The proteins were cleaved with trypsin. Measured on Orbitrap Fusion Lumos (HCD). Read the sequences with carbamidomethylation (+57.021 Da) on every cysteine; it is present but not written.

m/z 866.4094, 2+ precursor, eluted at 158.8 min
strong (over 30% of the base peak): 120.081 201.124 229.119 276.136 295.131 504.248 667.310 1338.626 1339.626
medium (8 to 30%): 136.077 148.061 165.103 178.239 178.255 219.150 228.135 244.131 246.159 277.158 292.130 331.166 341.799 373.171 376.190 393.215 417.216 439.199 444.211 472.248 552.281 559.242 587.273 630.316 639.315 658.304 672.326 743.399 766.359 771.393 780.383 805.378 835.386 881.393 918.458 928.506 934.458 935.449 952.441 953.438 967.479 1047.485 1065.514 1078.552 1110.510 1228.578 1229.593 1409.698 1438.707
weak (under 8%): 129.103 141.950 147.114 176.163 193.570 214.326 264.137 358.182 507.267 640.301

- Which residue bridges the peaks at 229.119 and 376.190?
  The interval measures 147.071 and matches phenylalanine (F), residue mass 147.068.

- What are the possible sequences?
  DIFQYIADKEDVFE (99%)

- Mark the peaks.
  {"y1 +E": 148.061, "y2 +F": 295.131, "y6": 766.359, "y7 +D": 881.393, "y9 +IA": 1065.514, "y10 +Y": 1228.578, "b2 +DI": 229.119, "b3 +F": 376.190, "b4 +Q": 504.248, "b5 +Y": 667.310, "b11": 1338.626, "b3-H2O": 358.182, "a2": 201.124, "a5": 639.315, "int(DK)": 244.131, "int(QY-CO)": 264.137, "int(FQ)": 276.136, "int(YI)": 277.158, "int(QY)": 292.130, "int(DKE)": 373.171, "int(FQY)": 439.199, "int(ADKE)": 444.211, "int(IFQY)": 552.281, "imm(F)": 120.081, "imm(Y)": 136.077, "b11 iso1": 1339.626}